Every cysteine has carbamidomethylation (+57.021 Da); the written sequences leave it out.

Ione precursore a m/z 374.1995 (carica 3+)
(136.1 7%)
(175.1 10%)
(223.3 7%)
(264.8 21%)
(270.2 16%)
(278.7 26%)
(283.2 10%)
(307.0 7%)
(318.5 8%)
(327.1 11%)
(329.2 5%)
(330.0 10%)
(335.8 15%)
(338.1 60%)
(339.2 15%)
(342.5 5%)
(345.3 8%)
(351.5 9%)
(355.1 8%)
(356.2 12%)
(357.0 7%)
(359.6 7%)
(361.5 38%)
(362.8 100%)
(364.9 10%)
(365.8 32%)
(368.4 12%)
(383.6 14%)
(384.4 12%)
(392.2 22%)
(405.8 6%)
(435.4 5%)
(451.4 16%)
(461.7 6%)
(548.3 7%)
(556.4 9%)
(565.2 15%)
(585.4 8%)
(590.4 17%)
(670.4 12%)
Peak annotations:
| m/z | ion |
|---|---|
| 175.1 | y1 |
| 338.1 | y2 |
| 451.4 | y3 |
| 565.2 | y4 |
| 283.2 | y4 2+ |
| 556.4 | b5 |
| 278.7 | b5 2+ |
| 670.4 | b6 |
| 335.8 | b6 2+ |
| 392.2 | b7 2+ |
| 548.3 | y4-NH3 |
| 368.4 | precursor-H2O 3+ |
| 136.1 | Imm-Y |
ID: VRDGQNLYR [98%]
Formula: C47H77N17O15; Calculated mass: 1119.5785 Da; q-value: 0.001; Protein match: Uncharacterized protein (Tb10.26.1000, Q389N4); Location: 148-156; Taxon: Trypanosoma brucei; Stretches of unproven order: V1-Q5

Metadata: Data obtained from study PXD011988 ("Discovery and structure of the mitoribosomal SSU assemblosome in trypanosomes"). Origin (species): Trypanosoma brucei brucei TREU927. Sample conditions: strain: TREU927; material: affinity-purified mitoribosomal small subunit assembly intermediate. The enzyme used for digestion was trypsin. Mass spectrometer: LTQ Orbitrap Elite. Fragment m/z values are accurate only to about 0.5.